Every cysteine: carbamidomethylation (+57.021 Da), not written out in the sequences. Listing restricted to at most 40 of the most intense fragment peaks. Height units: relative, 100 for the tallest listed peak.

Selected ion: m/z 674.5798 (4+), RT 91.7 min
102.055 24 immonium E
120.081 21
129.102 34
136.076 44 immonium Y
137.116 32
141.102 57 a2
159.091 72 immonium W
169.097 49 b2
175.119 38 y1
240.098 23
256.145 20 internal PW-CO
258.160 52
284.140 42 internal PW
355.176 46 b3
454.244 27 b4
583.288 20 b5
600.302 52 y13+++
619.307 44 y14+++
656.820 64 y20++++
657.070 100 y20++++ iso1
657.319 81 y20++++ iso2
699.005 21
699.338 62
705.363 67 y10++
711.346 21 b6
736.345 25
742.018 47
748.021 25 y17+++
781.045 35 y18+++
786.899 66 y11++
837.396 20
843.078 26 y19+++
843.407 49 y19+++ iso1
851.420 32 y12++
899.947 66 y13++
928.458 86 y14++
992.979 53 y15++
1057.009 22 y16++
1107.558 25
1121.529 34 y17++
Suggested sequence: APWVEQEGPEYWDRETQKYKR [98%]
Protein: HLA class I histocompatibility antigen, C alpha chain (HLA-C, P10321) | Position in protein: 73-93

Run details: The sample was prepared from Homo sapiens. Recorded for this sample: material: prostate tissue, FFPE radical prostatectomy; extract: whole cell protein extract, FASP digest; method: super-SILAC spike-in, SAX fractionation, Q Exactive. The proteins had been digested by trypsin. The peptide ions were fragmented by HCD.